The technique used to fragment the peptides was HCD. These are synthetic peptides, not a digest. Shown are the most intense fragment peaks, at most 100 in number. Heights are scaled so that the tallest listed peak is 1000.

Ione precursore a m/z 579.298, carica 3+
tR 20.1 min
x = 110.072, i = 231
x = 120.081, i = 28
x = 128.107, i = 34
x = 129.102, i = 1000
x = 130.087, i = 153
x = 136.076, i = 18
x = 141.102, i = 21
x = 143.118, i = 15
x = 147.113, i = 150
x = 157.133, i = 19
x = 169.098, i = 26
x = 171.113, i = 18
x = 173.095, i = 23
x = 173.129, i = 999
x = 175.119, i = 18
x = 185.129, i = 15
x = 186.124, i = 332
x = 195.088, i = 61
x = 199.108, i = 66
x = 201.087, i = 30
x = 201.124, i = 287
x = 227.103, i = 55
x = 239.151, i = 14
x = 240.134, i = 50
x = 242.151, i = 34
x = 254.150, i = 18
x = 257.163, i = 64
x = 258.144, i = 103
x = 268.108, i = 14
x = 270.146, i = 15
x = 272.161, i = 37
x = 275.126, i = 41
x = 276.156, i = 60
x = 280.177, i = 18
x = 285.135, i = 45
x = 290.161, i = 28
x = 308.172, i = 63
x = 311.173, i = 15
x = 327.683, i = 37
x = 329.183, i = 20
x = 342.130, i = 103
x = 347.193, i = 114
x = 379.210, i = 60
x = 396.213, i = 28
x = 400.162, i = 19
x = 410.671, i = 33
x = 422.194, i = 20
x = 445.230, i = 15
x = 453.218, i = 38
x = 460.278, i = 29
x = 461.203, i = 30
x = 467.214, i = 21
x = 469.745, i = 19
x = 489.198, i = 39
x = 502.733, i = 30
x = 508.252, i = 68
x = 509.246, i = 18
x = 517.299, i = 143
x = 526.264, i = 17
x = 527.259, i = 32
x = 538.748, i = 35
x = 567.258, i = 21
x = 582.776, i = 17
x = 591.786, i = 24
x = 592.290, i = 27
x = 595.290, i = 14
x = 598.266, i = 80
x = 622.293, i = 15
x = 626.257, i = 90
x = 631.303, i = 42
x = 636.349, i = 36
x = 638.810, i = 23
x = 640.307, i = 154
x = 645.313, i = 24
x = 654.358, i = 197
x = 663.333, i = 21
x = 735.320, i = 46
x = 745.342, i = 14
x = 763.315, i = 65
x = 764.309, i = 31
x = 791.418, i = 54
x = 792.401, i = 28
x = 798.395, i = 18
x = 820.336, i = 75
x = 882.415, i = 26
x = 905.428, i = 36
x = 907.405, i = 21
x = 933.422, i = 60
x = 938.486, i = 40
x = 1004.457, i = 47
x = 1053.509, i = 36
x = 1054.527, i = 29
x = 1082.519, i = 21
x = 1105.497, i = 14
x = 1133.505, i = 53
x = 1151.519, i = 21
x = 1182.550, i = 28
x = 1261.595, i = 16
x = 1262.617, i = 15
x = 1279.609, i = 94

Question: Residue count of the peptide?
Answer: It contains 16 residues.

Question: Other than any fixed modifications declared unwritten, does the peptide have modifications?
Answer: No, none.

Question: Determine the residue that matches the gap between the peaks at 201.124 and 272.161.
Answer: The gap comes to 71.037. The residue that fits is alanine (A), residue mass 71.037.

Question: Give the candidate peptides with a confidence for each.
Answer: SLAGKPEDFHHGIAEK
ID confidence: very strong, 99%
Runners-up: none in contention

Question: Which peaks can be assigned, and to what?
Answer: immonium H = 110.072 | immonium F = 120.081 | y_1-H2O = 129.102 | y_1-NH3 = 130.087 | internal-GI-CO = 143.118 | y_1 = 147.113 | internal-LA-CO = 157.133 | internal-GI = 171.113 | a_2 = 173.129 | internal-LA = 185.129 | internal-GK = 186.124 | internal-HG = 195.088 | internal-PE-CO = 199.108 | internal-AE = 201.087 | b_2 = 201.124 | internal-PE = 227.103 | internal-LAG = 242.151 | b_3-H2O = 254.150 | internal-AGK = 257.163 | y_2-H2O = 258.144 | b_3 = 272.161 | internal-HH = 275.126 | y_2 = 276.156 | internal-FH = 285.135 | internal-HGI = 308.172 | b_4-H2O = 311.173 | y_6 2+ = 327.683 | b_4 = 329.183 | internal-PED = 342.130 | y_3 = 347.193 | internal-HGIA = 379.210 | y_7 2+ = 396.213 | internal-DFH = 400.162 | internal-FHH = 422.194 | internal-HHGI = 445.230 | y_4 = 460.278 | y_8 2+ = 469.745 | internal-PEDF = 489.198 | y_5 = 517.299 | y_9 2+ = 527.259 | y_10-H2O 2+ = 582.776 | y_10 2+ = 591.786 | y_10 2+ isotope = 592.290 | internal-PEDFH = 626.257 | y_11-H2O 2+ = 631.303 | y_6-H2O = 636.349 | b_12 2+ = 638.810 | y_11 2+ = 640.307 | y_6 = 654.358 | internal-PEDFHH = 763.315 | y_7 = 791.418 | b_8 = 798.395 | y_8 = 938.486 | y_9 = 1053.509 | a_10 = 1054.527 | b_10 = 1082.519 | y_10 = 1182.550 | y_11-H2O = 1261.595 | y_11 = 1279.609

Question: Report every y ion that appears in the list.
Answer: y1, y2, y3, y4, y5, y6, y7, y8, y9, y10 and y11.

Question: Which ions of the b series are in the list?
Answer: b2, b3, b4, b8, b10 and b12.